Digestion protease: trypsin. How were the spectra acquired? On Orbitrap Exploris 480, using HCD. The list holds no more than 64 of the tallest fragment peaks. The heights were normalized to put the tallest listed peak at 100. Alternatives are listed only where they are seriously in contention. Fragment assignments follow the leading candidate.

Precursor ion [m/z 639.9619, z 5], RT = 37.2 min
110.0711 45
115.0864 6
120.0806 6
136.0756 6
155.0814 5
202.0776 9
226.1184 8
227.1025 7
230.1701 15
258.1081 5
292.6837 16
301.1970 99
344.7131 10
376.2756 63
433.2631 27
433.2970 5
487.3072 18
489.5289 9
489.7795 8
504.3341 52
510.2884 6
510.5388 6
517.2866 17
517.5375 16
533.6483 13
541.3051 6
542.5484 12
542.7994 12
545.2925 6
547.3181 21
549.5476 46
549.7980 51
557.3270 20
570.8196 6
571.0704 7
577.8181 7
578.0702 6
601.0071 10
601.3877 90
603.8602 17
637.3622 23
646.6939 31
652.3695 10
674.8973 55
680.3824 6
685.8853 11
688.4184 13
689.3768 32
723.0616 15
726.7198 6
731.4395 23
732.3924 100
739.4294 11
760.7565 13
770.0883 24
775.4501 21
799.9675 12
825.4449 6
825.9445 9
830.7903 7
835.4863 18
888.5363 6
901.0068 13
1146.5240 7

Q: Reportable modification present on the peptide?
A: Yes. Modification entry: a TMT 6/10/11-plex tag on the N-terminus, a TMT 6/10/11-plex tag on K1 and a TMT 6/10/11-plex tag on K22.

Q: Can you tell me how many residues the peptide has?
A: Its length is 22 residues.

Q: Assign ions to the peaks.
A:
Imm-H	110.0711
Imm-Y	136.0756
int. PQ	226.1184
tag ion	230.1701
int. QE	258.1081
y3-NH3^2	292.6837
y3^2	301.1970
y4^2	344.7131
y1	376.2756
b3^2	433.2631
y2-NH3	487.3072
y2	504.3341
b10^3	533.6483
b5^2	547.3181
b11^3	557.3270
b12^3	601.0071
y3	601.3877
b6^2	603.8602
b13^3	646.6939
b8^2	674.8973
y4	688.4184
b14^3	689.3768
b9^2	731.4395
b15^3	732.3924
b16^3	770.0883
y5	775.4501
b10^2	799.9675
b11^2	835.4863
y6	888.5363
b12^2	901.0068

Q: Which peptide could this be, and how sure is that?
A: {"[TMT6plex]-K[TMT6plex]YDVEIAAIHAMHQEILSSPQK[TMT6plex]": "very high, 99%"}

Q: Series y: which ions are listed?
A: y1, y2, y3, y4, y5 and y6.

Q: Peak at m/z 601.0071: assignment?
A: At m/z 601.0071: b12^3, corresponding to the first 12 residues (KYDVEIAAIHAM), charge 3+.

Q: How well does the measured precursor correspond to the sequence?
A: Error 0.0 ppm vs. calculated m/z 639.9619.